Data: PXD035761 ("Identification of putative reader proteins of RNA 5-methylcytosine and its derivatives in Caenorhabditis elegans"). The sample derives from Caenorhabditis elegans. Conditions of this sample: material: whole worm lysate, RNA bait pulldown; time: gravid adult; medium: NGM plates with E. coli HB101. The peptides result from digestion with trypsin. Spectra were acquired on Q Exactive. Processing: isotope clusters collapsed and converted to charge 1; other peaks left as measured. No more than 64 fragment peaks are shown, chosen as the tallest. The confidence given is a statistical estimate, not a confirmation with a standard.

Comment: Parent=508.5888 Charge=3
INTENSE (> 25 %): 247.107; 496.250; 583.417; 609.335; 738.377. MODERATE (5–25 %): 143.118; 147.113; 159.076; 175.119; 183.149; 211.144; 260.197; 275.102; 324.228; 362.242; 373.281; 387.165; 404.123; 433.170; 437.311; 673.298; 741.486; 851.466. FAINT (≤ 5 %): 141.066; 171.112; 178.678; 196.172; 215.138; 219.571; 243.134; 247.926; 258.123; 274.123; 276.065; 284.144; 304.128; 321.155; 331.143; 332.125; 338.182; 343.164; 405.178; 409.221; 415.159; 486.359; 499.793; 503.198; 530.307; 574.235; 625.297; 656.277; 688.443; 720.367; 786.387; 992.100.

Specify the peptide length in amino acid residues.
It contains 13 residues.

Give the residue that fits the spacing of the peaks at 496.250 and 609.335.
The match is leucine or isoleucine (L/I): gap 113.085, residue mass 113.084.

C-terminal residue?
Arginine, i.e. R.

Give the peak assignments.
175.119 y1 +R, 338.182 y2 +Y, 409.221 y3 +A, 496.250 y4 +S, 609.335 y5 +L, 738.377 y6 +E, 851.466 y7 +I, 171.112 b2 +GL, 331.143 b3 +C[+57.0215], 673.298 b6 +DQV, 786.387 b7 +I, 321.155 y2-NH3, 720.367 y6-H2O, 656.277 b6-NH3, 143.118 a2, 343.164 DQV internal, 404.123 C[+57.0215]DQ internal

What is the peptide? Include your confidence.
GLC[+57.0215]DQVIELSAYR
Match probability: 99%

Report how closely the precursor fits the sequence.
m/z calculated: 508.5889. Resulting error: -0.3 ppm.

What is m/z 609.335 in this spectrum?
m/z 609.335 represents y5, namely the last 5 residues (LSAYR), charge 1+.